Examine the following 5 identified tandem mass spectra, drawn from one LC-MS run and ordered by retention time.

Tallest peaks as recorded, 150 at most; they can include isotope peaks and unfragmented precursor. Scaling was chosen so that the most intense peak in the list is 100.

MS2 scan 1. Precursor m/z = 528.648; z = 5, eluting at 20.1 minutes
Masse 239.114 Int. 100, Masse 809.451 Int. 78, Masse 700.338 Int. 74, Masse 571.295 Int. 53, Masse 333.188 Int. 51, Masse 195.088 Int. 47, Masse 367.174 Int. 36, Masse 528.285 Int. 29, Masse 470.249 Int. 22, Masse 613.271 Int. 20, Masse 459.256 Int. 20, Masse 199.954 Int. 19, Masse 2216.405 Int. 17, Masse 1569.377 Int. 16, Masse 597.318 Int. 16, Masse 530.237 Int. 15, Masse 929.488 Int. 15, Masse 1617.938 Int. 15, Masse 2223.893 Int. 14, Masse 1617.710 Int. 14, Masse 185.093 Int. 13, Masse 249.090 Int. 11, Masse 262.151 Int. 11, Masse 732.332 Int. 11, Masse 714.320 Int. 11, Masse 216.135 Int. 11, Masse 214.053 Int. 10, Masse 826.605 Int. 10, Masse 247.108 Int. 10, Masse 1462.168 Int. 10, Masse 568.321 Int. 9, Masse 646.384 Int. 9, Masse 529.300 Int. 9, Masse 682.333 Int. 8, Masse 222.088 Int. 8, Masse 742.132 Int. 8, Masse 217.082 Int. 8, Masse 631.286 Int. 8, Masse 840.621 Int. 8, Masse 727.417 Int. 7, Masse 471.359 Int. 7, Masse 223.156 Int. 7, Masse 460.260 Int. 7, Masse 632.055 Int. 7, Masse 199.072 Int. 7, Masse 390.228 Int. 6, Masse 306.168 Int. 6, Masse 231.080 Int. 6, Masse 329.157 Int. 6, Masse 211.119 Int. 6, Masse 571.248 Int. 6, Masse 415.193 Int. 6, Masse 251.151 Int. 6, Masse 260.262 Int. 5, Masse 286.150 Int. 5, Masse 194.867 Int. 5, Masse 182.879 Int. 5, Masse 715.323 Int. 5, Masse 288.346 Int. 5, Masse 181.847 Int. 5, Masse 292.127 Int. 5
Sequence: THQYTTPVHGEQTDESKETHASR
Assignment confidence: fairly confident
Order not shown by the fragments: T1-H2, Y4-T5, V8-K17, S22-R23
Peaks accounted for: {"195.088": "int. HG", "199.072": "int. TD-H2O", "211.119": "a(2)", "216.135": "int. SK", "217.082": "int. TD", "239.114": "b(2)", "262.151": "y(2)", "286.150": "y(5)++", "292.127": "int. QY", "333.188": "y(3)", "367.174": "b(3)", "415.193": "b(7)++", "470.249": "y(4)", "530.237": "int. HQYT", "571.295": "y(5)", "613.271": "b(5)-H2O", "631.286": "b(5)", "682.333": "y(6)-H2O", "700.338": "y(6)", "714.320": "b(6)-H2O", "715.323": "b(6)-H2O isotope", "732.332": "b(6)"}

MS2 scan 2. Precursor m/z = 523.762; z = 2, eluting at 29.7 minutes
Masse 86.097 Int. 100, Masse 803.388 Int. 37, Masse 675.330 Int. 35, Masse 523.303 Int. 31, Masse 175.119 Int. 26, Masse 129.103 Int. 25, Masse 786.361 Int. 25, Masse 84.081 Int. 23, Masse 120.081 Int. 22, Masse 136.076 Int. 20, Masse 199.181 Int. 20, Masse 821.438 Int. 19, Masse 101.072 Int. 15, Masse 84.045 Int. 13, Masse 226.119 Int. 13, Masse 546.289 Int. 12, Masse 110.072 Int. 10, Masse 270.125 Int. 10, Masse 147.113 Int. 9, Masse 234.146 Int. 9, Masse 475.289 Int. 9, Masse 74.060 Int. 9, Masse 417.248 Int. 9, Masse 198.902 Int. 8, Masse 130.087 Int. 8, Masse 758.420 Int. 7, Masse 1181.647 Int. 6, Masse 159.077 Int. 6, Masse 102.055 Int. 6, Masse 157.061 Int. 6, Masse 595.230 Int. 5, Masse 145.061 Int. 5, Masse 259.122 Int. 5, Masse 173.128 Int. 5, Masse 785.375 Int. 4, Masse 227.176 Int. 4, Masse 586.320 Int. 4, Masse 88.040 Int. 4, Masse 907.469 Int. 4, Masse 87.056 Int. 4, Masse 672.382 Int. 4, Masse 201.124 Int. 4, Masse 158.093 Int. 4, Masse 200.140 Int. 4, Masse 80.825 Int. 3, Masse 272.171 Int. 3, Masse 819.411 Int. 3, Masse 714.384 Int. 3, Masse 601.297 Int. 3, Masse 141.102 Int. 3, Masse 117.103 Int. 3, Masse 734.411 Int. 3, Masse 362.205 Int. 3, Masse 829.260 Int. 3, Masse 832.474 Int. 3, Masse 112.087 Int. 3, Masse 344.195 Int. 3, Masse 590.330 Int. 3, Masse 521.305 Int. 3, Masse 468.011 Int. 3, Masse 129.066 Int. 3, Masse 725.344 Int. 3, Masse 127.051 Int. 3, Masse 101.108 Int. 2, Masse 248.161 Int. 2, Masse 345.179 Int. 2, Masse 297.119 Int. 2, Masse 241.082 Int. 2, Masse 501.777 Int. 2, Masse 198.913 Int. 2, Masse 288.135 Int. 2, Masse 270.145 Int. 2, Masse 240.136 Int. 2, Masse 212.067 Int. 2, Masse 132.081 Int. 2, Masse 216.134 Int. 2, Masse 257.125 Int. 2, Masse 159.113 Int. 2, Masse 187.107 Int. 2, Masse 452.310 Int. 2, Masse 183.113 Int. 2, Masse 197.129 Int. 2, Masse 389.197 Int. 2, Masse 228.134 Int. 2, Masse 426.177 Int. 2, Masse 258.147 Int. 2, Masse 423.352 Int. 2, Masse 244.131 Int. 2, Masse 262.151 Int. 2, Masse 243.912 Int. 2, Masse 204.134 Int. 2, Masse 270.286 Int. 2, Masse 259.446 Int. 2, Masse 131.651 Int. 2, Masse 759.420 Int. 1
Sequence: GSVQEELER
Assignment confidence: confident
Organism: Schistosoma mansoni | Order not shown by the fragments: G1-S2, L7-E8
Peaks accounted for: {"84.045": "imm(E-H2O)", "86.097": "imm(L/I)", "101.072": "imm(Q)", "102.055": "imm(E)", "112.087": "imm(R-NH3)", "127.051": "b(2)-H2O", "145.061": "b(2)", "158.093": "y(1)-NH3", "175.119": "y(1)", "216.134": "a(3)", "226.119": "b(3)-H2O", "244.131": "b(3)", "417.248": "y(3)", "546.289": "y(4)", "675.330": "y(5)", "725.344": "b(7)-H2O", "785.375": "y(6)-H2O", "786.361": "y(6)-NH3", "803.388": "y(6)"}

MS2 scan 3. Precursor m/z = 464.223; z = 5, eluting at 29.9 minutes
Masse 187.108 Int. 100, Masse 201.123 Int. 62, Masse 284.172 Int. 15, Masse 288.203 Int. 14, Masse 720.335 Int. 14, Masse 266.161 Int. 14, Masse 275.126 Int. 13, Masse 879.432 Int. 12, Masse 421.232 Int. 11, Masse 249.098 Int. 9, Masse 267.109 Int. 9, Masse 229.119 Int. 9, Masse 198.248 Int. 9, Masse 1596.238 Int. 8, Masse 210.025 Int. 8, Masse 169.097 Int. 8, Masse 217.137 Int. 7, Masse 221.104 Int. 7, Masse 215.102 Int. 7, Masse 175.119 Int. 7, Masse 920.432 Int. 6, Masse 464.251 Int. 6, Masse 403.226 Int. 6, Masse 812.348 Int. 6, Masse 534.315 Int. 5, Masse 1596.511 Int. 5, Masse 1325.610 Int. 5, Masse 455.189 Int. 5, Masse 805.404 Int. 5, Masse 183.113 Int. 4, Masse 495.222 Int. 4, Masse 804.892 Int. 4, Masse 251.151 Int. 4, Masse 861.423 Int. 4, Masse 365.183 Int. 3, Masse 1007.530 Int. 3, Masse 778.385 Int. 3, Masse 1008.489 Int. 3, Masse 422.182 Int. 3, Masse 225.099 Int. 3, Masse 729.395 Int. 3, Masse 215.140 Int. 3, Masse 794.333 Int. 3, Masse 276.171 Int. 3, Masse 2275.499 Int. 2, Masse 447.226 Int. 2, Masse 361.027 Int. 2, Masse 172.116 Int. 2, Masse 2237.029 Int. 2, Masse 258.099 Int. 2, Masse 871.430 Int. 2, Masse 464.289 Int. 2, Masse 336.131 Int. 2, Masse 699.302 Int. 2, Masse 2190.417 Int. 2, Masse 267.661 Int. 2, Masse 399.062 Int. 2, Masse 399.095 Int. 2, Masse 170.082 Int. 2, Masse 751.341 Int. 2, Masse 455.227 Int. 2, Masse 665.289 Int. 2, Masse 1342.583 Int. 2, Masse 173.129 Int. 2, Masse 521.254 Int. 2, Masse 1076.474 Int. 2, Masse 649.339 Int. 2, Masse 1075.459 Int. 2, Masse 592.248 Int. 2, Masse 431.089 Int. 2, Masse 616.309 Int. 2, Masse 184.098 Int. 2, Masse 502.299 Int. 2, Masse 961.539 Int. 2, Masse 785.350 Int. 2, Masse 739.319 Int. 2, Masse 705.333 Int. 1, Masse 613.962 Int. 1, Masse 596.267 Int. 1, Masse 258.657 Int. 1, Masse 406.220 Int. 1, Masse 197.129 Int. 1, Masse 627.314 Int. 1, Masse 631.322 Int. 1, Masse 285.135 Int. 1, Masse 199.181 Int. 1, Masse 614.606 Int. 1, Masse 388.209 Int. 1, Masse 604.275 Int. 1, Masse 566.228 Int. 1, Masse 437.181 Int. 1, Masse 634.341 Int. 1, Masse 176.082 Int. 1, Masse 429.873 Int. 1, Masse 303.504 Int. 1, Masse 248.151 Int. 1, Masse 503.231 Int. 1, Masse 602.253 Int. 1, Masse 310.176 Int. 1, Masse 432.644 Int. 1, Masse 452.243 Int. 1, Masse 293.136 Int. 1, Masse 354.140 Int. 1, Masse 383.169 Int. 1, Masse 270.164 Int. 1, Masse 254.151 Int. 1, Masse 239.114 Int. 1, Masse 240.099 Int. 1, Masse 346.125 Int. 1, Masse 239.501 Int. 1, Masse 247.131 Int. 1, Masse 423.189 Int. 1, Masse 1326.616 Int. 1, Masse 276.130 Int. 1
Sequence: DVDLEHSTEHFKTEDIHHK
Assignment confidence: confident
Order not shown by the fragments: D1-V2, D3-H6, S7-F11, H18-K19
Peaks accounted for: {"187.108": "a(2)", "215.102": "b(2)", "266.161": "y(2)-H2O", "267.661": "y(4)++", "284.172": "y(2)", "336.131": "int. EHS-H2O", "346.125": "int. TED", "354.140": "int. EHS", "388.209": "int. IHH", "421.232": "y(3)", "455.189": "int. EHST", "495.222": "int. DLEH", "534.315": "y(4)", "649.339": "y(5)", "778.385": "y(6)", "804.892": "y(13)++", "861.423": "y(7)-H2O", "879.432": "y(7)", "1007.530": "y(8)"}

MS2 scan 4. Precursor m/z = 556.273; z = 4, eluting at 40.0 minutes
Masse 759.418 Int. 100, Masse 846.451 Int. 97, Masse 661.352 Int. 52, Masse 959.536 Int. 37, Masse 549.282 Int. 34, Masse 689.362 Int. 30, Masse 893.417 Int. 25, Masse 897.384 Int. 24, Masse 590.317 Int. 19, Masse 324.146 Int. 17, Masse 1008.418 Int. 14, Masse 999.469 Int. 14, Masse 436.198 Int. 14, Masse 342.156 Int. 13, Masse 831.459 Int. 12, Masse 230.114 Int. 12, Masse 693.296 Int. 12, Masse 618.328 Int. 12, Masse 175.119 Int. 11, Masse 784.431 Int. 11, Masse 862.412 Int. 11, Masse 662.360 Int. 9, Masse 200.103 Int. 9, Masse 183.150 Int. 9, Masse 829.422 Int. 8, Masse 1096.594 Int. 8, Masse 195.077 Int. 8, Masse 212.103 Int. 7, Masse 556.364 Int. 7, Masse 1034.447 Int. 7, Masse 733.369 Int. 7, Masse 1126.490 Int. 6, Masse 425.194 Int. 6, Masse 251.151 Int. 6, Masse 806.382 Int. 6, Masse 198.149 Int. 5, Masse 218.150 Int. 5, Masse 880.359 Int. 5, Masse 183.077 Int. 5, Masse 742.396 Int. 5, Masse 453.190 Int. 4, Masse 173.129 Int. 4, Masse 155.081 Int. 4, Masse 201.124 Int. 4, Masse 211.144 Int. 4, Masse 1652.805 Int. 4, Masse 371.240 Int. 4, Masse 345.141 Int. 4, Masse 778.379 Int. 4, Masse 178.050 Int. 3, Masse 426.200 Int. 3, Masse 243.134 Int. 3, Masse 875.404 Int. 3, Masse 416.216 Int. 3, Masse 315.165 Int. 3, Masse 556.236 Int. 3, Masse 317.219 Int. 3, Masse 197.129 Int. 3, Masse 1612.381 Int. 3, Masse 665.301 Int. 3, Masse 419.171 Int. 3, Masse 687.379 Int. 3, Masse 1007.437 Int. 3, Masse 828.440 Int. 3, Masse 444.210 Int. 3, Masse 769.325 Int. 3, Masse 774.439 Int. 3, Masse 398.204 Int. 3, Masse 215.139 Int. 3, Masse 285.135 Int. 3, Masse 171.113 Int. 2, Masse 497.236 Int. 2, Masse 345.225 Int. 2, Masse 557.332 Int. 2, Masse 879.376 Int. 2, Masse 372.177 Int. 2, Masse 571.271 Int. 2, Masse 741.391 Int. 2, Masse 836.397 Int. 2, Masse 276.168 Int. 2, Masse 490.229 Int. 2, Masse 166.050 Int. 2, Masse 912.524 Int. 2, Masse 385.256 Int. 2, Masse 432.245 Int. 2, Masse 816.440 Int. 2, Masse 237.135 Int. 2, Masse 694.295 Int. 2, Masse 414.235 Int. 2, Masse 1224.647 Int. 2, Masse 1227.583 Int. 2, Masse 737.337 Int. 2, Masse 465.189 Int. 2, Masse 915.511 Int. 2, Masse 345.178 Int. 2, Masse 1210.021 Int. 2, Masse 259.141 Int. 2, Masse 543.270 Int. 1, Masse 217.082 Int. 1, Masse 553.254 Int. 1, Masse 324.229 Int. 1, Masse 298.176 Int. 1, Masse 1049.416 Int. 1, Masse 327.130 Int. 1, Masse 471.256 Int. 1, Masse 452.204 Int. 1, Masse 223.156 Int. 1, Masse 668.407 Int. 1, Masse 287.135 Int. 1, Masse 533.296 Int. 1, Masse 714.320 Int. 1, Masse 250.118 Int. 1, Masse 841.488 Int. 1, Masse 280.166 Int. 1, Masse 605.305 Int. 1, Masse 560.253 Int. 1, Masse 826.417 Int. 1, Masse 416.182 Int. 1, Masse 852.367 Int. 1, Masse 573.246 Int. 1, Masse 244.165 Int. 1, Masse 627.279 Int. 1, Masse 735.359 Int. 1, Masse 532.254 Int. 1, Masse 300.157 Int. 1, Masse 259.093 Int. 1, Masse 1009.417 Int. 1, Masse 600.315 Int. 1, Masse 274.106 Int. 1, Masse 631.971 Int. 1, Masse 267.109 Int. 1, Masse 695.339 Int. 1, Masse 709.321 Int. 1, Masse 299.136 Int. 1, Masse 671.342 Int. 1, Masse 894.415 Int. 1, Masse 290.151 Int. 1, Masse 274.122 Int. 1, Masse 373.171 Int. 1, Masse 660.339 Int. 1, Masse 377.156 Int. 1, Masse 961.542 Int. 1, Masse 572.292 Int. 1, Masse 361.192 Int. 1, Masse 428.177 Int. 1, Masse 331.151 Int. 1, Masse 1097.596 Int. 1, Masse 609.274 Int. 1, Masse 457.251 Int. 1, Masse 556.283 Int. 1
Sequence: TQGFHPNSEQHLSPILC[Carbamidomethyl]TR
Assignment confidence: confident
Order not shown by the fragments: T1-Q2, F4-H5, P6-E9, P14-I15
Peaks accounted for: {"173.129": "int. LS-CO", "175.119": "y(1)", "183.150": "int. PI-CO", "201.124": "int. LS", "211.144": "int. PI", "212.103": "b(2)-H2O", "217.082": "int. SE", "223.156": "int. HL-CO", "230.114": "b(2)", "251.151": "int. HL", "259.141": "a(3)", "274.122": "int. LC[Carbamidomethyl]", "276.168": "y(2)", "280.166": "int. LSP-H2O", "285.135": "int. FH", "287.135": "b(3)", "298.176": "int. LSP", "299.136": "int. PNS", "324.229": "int. PIL", "327.130": "int. SEQ-H2O", "342.156": "int. GFH", "345.141": "int. SEQ", "419.171": "y(3)-NH3", "428.177": "int. PNSE", "436.198": "y(3)", "532.254": "y(4)-NH3", "549.282": "y(4)", "553.254": "b(5)-H2O", "556.236": "int. PNSEQ", "693.296": "int. PNSEQH", "694.295": "int. PNSEQH isotope", "742.396": "y(6)-NH3", "759.418": "y(6)", "826.417": "y(14)++", "828.440": "y(7)-H2O", "829.422": "y(7)-NH3", "846.451": "y(7)", "852.367": "b(8)-NH3", "959.536": "y(8)", "1096.594": "y(9)", "1097.596": "y(9) isotope", "1126.490": "b(10)", "1224.647": "y(10)"}

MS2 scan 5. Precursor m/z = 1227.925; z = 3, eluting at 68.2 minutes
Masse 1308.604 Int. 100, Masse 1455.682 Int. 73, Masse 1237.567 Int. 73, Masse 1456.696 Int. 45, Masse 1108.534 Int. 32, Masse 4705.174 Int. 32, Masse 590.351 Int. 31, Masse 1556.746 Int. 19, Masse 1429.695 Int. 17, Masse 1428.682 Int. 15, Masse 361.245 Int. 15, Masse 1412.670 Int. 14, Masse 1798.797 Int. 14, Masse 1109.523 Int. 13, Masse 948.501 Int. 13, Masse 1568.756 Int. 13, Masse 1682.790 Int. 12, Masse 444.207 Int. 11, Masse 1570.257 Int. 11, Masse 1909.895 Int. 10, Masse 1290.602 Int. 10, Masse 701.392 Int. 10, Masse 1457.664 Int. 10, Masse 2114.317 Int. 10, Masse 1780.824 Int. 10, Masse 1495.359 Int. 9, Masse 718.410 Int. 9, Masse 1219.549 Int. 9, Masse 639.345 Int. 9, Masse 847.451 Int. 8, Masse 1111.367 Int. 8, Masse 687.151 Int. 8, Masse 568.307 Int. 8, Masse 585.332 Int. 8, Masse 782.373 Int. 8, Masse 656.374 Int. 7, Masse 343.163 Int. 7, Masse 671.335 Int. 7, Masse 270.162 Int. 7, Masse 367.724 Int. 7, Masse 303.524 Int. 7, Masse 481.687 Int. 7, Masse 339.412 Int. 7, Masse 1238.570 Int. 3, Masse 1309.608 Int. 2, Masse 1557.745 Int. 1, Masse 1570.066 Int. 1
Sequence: TKNQLANQC[Carbamidomethyl]QEIQSQLDNLFAEC[Carbamidomethyl]TEQTQTIK
Assignment confidence: confident
Organism: Schistosoma mansoni | Order not shown by the fragments: T1-L5, N7-I12, S14-D17, T27-Q28, T29-K31
Peaks accounted for: {"343.163": "int. LDN", "361.245": "y(3)", "444.207": "int. SQLD", "568.307": "b(5)-NH3", "585.332": "b(5)", "590.351": "y(5)", "639.345": "b(6)-NH3", "656.374": "b(6)", "701.392": "y(6)-NH3", "718.410": "y(6)", "847.451": "y(7)", "948.501": "y(8)", "1108.534": "y(9)", "1219.549": "y(10)-H2O", "1237.567": "y(10)", "1238.570": "y(10) isotope", "1290.602": "y(11)-H2O", "1308.604": "y(11)", "1309.608": "y(11) isotope", "1428.682": "b(12)", "1429.695": "b(12) isotope", "1455.682": "y(12)", "1456.696": "y(12) isotope", "1556.746": "b(13)", "1557.745": "b(13) isotope", "1568.756": "y(13)", "1682.790": "y(14)", "1780.824": "y(15)-NH3"}

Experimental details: organism=Schistosoma mansoni. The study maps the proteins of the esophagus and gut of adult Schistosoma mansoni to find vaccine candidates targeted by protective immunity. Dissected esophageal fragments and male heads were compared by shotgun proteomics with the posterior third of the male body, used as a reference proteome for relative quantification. Conditions of this sample: material: esophageal fragment; time: adult, 45 days after mouse infection. Enzymatic digestion was performed using trypsin.